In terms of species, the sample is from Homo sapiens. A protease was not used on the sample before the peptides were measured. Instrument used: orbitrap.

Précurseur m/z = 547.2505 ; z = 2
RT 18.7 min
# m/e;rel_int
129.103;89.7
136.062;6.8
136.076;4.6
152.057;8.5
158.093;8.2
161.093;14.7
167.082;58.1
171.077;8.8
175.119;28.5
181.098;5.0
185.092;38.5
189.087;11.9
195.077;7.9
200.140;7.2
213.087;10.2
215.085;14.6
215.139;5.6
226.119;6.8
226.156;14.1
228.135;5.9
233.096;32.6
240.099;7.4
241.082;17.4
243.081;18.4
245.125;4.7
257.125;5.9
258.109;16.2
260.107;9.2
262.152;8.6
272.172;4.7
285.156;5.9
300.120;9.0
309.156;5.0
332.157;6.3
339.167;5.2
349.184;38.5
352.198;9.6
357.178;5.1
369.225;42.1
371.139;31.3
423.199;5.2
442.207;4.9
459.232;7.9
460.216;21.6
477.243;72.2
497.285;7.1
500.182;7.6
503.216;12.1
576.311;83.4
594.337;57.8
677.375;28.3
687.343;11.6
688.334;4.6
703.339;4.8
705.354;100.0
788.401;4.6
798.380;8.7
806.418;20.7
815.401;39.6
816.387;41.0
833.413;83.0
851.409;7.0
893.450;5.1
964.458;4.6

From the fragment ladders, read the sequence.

The precursor ion (m/z 547.2505, charge 2+) has a neutral mass of 1092.486 Da.

y series | from C-terminus | start H2O + H+ (19.018):
y1 175.119: +156.101 = R
y2 262.152: +87.033 = S
y3 349.184: +87.032 = S
y4 477.243: +128.059 = Q
y5 576.311: +99.068 = V
y6 705.354: +129.043 = E
y7 833.413: +128.059 = Q
y8 964.458: +131.045 = M
What remains between the final y ion and the whole peptide (MH+)? 129.04 = E

The assignment is EMQEVQSSR, and calculation gives its mass as 1092.487 Da.

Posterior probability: 0.99
Peak labels: 705.354 (y6), 576.311 (y5), 833.413 (y7), 477.243 (y4), 816.387 (y7-NH3), 815.401 (y7-H2O), 349.184 (y3), 233.096 (a2), 371.139 (b3-H2O), 175.119 (y1), 460.216 (y4-NH3), 243.081 (b2-H2O), 258.109 (int(QE)), 687.343 (y6-H2O), 260.107 (int(MQ)), 262.152 (y2), 158.093 (y1-NH3), 459.232 (y4-H2O), 500.182 (b4-H2O), 240.099 (int(QE-H2O)), 200.140 (int(VQ-CO)), 332.157 (y3-NH3), 228.135 (int(VQ)), 339.167 (int(QEV-H2O)), 357.178 (int(QEV)), 245.125 (y2-NH3), 688.334 (y6-NH3), 964.458 (y8)